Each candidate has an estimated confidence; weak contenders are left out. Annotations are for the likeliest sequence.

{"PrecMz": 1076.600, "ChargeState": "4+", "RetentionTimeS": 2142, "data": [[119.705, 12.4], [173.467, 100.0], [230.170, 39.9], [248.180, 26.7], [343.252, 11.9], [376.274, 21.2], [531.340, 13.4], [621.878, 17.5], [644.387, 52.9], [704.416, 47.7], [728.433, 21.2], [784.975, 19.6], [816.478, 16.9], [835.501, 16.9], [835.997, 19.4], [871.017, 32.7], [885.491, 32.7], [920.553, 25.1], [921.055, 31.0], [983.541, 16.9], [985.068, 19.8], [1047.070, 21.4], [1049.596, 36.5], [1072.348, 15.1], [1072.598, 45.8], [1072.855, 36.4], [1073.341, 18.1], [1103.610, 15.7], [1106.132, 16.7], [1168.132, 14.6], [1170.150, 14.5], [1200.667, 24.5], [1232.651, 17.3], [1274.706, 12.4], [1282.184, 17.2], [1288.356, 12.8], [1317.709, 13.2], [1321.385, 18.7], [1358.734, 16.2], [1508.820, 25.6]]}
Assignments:
- whole tag, 230.170
- b1, 343.252
- b5(2+), 531.340
- y9(2+), 621.878
- b7(2+), 644.387
- b4, 704.416
- b9(2+), 728.433
- b10(2+), 784.975
- y12(2+), 816.478
- b11(2+), 835.501
- b11(2+) M+1, 835.997
- b12(2+), 871.017
- y8, 885.491
- b13(2+), 920.553
- b13(2+) M+1, 921.055
- b14(2+), 985.068
- y16(2+), 1047.070
- b15(2+), 1049.596
- prec-NH3(4+), 1072.348
- prec-NH3(4+) M+1, 1072.598
- prec-NH3(4+) M+2, 1072.855
- y17(2+), 1103.610
- b16(2+), 1106.132
- y18(2+), 1168.132
- b17(2+), 1170.150
- y28(3+), 1200.667
- y19(2+), 1232.651
- y20(2+), 1282.184
- y21(2+), 1317.709
- y25(2+), 1508.820
Peptide: [TMT6plex]-IVFDK[TMT6plex]PEPALTAVEELQGFELFEK[TMT6plex]PMQVALAR, 99%
Intensity explained: 74%
Bonds covered: 16 of 31
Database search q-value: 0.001
Observed mass: 4302.371 Da
Specificity: one end was not made by the enzyme

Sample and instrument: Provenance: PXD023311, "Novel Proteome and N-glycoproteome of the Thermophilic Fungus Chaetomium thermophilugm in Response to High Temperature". organism=Thermochaetoides thermophila. Recorded for this sample: strain: CGMCC 3.17990; material: mycelium; medium: CCM medium; time: 3 days growth; temperature: 30, 50 and 55 °C mixed in one TMT set; fraction: 14. Protease: trypsin. Fragmentation by HCD; spectra measured on Q Exactive Plus.